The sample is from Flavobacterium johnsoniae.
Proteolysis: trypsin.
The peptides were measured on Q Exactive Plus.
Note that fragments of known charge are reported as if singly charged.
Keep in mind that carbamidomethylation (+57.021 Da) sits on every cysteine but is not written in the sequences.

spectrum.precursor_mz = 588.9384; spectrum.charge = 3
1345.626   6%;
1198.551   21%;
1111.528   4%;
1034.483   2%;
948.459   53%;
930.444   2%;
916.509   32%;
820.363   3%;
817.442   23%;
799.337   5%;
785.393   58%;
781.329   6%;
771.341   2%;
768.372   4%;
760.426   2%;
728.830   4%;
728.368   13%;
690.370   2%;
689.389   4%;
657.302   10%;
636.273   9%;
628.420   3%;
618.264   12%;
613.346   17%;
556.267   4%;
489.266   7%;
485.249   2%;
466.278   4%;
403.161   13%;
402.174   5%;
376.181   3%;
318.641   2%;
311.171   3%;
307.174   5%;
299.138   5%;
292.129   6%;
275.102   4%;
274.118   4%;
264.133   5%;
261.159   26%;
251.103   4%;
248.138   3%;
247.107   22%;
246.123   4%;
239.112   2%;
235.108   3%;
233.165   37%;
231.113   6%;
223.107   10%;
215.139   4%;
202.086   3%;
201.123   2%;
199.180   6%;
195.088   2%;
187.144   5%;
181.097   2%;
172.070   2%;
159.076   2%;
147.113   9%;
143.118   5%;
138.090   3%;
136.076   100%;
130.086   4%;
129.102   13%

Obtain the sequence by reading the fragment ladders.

The precursor at m/z 588.9384 with charge 3+ has a neutral mass of 1763.793 Da.

y ions, from the C-terminus, starting at water plus a proton (19.018):
y1 147.113: +128.095 = K
y3 466.278: +319.165 = possibly R + Y
y4 613.346: +147.068 = F
y5 728.368: +115.022 = D
y6 785.393: +57.025 = G
y7 948.459: +163.066 = Y
y8 1111.528: +163.069 = Y
y9 1198.551: +87.023 = S
y10 1345.626: +147.075 = F
Last y ion to MH+: 419.17 = residues left unassigned

Together the steps give <gap 419.17>FSYYGDF<gap 319.165>K, with each open stretch written as its mass.

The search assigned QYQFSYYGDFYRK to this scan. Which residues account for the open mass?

- QYQ: calculated 419.180, observed 419.17
- YR: calculated 319.164, observed 319.165
The peptide's calculated mass is 1763.794 Da.

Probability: 99%
Peak assignments: y1 (147.113), y3 (466.278), y4 (613.346), y4²⁺ (307.174), y5 (728.368), y6 (785.393), y7 (948.459), y8 (1111.528), y8²⁺ (556.267), y9 (1198.551), y10 (1345.626), b2 (292.129), y1-H2O (129.102), y1-NH3 (130.086), y6-NH3 (768.372), y7-H2O (930.444), y11-NH3²⁺ (728.830), b2-H2O (274.118), b2-NH3 (275.102), b3-H2O (402.174), b3-NH3 (403.161), b5-H2O (636.273), b6-H2O (799.337), a2 (264.133), SY-CO internal (223.107), FS internal (235.108), SY internal (251.103), Y immonium (136.076)